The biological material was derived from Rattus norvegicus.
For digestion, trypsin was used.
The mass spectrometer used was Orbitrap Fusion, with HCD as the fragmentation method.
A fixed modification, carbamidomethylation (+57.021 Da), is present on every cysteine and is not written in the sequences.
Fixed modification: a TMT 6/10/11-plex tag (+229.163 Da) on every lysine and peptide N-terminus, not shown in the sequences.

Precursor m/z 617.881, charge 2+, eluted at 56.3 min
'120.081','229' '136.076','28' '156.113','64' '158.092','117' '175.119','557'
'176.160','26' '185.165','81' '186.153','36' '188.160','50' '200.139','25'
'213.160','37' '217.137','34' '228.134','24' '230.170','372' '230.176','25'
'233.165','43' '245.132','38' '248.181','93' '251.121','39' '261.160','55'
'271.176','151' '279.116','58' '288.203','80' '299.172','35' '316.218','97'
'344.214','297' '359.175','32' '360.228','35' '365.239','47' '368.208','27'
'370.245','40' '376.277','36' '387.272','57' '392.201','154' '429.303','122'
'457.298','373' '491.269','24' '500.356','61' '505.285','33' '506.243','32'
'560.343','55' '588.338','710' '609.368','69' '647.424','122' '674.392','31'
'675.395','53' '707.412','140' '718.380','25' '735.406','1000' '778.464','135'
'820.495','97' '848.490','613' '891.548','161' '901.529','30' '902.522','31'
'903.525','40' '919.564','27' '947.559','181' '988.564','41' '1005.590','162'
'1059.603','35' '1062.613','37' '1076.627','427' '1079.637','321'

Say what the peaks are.
y(1) +R at 175.12, y(2) +L at 288.20, y(3) +V at 387.27, y(4) +L at 500.36, y(5) +F at 647.42, y(6) +M at 778.46, y(7) +L at 891.55, b(1) +N at 344.21, b(2) +L at 457.30, b(3) +M at 588.34, b(4) +F at 735.41, b(5) +L at 848.49, b(6) +V at 947.56, y(1)-NH3 at 158.09, y(2)-NH3 at 271.18, y(3)-NH3 at 370.25, b(4)-NH3 at 718.38, a(1) at 316.22, a(2) at 429.30, a(3) at 560.34, a(4) at 707.41, a(5) at 820.50, a(6) at 919.56, prec-NH3(2+) at 609.37, LV-CO internal at 185.17, LV internal at 213.16, LM-CO internal at 217.14, FL-CO internal at 233.17, LM internal at 245.13, MF-CO internal at 251.12, FL internal at 261.16, MF internal at 279.12, FLV internal at 360.23, LMF internal at 392.20, MFLV internal at 491.27, LMFL internal at 505.29, imm F at 120.08, tag ion at 230.17

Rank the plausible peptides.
{"NLMFLVLR": "confident, 99%"}

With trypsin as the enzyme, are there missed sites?
Zero.

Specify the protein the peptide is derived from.
Asparagine--tRNA ligase, cytoplasmic (Nars1, F1LPV0), residues 154 to 161; number of other genes with the same peptide: 1.

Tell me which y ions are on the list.
y1, y2, y3, y4, y5, y6 and y7.

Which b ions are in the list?
b1, b2, b3, b4, b5 and b6.